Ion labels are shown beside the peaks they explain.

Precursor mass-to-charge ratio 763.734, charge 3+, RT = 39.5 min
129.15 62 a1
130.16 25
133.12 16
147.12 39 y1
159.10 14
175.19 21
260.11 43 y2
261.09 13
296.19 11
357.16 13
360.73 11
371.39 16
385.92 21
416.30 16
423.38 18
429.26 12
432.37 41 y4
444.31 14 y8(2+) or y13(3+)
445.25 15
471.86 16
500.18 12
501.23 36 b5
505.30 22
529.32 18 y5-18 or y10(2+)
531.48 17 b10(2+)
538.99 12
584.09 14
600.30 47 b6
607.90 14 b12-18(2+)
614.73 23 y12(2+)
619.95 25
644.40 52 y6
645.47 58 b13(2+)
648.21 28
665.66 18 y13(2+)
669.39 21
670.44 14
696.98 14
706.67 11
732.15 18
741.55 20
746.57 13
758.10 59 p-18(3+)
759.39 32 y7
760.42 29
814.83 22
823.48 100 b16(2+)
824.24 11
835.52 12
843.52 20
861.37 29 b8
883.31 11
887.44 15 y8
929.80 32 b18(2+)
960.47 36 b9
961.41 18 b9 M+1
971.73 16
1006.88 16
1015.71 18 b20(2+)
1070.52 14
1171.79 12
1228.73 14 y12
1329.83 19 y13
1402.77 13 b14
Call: RGSTVVC(+57.02)TVTGNGLKDPDTALK, probability 99%
Modifications: carbamidomethylation on C7 | Chemical formula: C95H165N29O34S | Monoisotopic mass: 2288.1794 Da | Matched intensity: 58% | Bond coverage: 12 of 21 | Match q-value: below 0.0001 | From protein: Threonine synthase (thrC, A0R220) | Position in protein: 317-338 | Neutral mass: 2288.180 Da | Stretches of unproven order: R1-V5, C7-T8, G11-G13, P17-D18, T19-A20

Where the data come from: This sample is of Mycolicibacterium smegmatis origin. For digestion, trypsin was used. Mass spectrometer: Orbitrap Fusion. Fragment tolerance: 0.5 m/z.